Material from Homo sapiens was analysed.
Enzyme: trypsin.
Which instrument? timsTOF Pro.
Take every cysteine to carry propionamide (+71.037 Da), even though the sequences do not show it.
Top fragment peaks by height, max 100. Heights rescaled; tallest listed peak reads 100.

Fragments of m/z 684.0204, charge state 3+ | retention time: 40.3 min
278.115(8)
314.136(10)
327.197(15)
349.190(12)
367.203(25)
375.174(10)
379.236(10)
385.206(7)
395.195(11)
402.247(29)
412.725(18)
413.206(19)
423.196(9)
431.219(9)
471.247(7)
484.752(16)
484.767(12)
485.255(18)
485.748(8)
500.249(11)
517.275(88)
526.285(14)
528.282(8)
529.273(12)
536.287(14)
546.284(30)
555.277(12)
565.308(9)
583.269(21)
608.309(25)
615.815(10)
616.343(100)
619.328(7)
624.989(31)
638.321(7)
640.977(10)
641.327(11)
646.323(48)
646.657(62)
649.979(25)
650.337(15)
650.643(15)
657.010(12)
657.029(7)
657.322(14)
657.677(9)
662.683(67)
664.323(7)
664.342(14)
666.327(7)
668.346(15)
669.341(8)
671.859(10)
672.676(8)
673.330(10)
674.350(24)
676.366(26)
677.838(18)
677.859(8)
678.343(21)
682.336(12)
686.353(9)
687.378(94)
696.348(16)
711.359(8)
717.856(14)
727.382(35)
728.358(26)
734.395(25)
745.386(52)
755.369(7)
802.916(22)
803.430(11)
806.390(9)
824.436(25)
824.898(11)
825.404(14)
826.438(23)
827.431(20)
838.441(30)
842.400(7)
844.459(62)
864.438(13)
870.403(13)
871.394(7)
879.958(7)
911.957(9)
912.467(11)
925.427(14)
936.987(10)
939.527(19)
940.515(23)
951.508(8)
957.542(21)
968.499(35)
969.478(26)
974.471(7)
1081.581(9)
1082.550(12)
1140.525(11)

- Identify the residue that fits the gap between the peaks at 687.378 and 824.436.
  Taking the difference yields 137.058, in agreement with histidine (H), residue mass 137.059.

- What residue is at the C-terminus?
  Arginine, symbol R.

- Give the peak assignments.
  y4: 402.247
y5: 517.275
y6: 616.343
y7: 687.378
y8: 824.436
y8(2+): 412.725
y10: 968.499
y10(2+): 484.752
y11: 1081.581
y13(2+): 677.838
y14(2+): 734.395
y15(2+): 802.916
y16(2+): 838.441
y17(2+): 911.957
y17(3+): 608.309
y18(3+): 646.323
b3: 375.174
b5: 583.269
b6: 696.348
b7: 870.403
b8: 969.478
b9: 1082.550
b12(2+): 682.336
b13(2+): 717.856
b15(2+): 824.898
y5-17: 500.249
y13-17(2+): 669.341
y17-64(2+): 879.958
b12-18(2+): 673.330
a7: 842.400
precursor-64(3+): 662.683
precursor-17(3+): 678.343
y10(2+) M+1: 485.255
y18(3+) M+1: 646.657
b15(2+) M+1: 825.404

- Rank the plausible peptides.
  {"INM(+15.99)AHLCVIGSHAVN(+0.98)GVAR": 0.99}